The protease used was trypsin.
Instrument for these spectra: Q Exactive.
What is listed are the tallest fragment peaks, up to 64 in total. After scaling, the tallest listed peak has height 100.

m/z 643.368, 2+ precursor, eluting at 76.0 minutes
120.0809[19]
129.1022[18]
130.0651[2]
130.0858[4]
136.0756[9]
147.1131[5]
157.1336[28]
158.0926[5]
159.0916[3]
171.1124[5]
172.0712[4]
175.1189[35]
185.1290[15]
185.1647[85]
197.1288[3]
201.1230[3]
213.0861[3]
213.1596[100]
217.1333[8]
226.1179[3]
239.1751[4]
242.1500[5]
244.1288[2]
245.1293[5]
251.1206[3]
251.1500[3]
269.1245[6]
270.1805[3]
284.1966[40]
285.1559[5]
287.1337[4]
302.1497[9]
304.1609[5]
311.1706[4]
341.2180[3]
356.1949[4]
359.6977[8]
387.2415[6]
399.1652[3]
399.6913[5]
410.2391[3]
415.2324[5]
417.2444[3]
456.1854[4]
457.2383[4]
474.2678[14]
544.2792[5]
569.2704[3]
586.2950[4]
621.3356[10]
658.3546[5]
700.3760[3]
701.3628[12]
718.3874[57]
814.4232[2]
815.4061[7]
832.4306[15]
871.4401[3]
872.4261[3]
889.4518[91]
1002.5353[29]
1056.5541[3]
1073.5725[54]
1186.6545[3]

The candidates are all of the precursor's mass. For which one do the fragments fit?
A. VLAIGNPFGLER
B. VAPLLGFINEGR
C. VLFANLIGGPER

Candidate A: VLAIGNPFGLER.

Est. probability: 0.99
Peak assignments: imm F = 120.0809; internal LA-CO = 157.1336; y1-NH3 = 158.0926; internal IG = 171.1124; internal GN = 172.0712; y1 = 175.1189; internal LA = 185.1290; a2 = 185.1647; b2 = 213.1596; internal PF-CO = 217.1333; internal AIG = 242.1500; internal PF = 245.1293; internal GNP = 269.1245; b3 = 284.1966; internal IGN = 285.1559; y2-NH3 = 287.1337; internal PFG = 302.1497; y2 = 304.1609; internal AIGN = 356.1949; y6 2+ = 359.6977; internal PFGL = 415.2324; y3 = 417.2444; y4-NH3 = 457.2383; y4 = 474.2678; internal PFGLE = 544.2792; y5 = 621.3356; y6-H2O = 700.3760; y6-NH3 = 701.3628; y6 = 718.3874; y7-H2O = 814.4232; y7-NH3 = 815.4061; y7 = 832.4306; y8-H2O = 871.4401; y8-NH3 = 872.4261; y8 = 889.4518; y9 = 1002.5353; y10-NH3 = 1056.5541; y10 = 1073.5725; y11 = 1186.6545